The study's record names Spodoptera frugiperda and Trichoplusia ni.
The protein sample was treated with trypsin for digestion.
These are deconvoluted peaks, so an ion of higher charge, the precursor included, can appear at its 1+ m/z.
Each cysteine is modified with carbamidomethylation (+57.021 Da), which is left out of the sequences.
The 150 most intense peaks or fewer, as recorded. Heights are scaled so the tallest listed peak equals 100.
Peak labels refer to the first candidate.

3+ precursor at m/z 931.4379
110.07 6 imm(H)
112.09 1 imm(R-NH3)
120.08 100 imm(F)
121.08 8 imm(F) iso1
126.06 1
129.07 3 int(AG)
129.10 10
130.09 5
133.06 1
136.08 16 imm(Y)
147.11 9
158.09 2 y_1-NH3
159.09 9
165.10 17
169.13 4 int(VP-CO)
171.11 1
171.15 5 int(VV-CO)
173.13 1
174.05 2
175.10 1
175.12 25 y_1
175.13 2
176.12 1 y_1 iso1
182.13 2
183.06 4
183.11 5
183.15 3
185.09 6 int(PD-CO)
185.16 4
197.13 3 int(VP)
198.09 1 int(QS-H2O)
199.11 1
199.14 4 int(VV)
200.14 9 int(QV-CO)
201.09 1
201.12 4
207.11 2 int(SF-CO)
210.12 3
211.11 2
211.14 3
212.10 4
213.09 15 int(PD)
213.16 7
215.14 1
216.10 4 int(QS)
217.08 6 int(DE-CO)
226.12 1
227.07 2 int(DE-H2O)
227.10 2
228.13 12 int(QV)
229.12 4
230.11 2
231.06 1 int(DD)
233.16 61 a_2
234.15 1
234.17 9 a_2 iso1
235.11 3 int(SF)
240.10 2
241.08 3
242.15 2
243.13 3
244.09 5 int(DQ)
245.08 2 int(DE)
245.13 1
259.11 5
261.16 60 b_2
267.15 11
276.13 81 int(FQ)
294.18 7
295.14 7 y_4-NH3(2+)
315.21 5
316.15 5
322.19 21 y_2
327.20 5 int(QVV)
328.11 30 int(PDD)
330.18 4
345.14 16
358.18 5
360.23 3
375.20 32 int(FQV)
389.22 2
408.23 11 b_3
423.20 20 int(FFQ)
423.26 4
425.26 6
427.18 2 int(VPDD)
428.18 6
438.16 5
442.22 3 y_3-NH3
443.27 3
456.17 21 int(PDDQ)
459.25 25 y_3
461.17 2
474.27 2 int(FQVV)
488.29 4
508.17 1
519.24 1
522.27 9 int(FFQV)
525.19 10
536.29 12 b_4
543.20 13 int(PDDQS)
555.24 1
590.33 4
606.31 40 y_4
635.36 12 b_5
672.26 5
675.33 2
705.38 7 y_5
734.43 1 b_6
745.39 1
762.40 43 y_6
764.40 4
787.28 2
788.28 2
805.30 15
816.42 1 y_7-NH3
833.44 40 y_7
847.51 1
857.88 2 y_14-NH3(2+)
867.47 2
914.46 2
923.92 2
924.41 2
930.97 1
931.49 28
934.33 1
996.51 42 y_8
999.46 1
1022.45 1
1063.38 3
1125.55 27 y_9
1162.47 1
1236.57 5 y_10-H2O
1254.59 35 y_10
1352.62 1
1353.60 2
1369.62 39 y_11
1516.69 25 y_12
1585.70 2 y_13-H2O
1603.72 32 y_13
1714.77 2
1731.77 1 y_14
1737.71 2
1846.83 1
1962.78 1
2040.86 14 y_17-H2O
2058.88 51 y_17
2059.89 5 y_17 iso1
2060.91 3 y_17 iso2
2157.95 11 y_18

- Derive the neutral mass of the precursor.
  Applying (m/z − 1.00728) × 3 yields 2791.292 Da.

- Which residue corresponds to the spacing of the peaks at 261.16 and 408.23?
  The gap comes to 147.07. The residue that fits is phenylalanine (F), residue mass 147.07.

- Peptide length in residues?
  23 residues in total.

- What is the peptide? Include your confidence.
  LFFQVVPDDQSFDEEYAGVFHFR
P(correct): 99%

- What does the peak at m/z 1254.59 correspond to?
  You are looking at y_10 at m/z 1254.59, which corresponds to the last 10 residues (EEYAGVFHFR), charge 1+.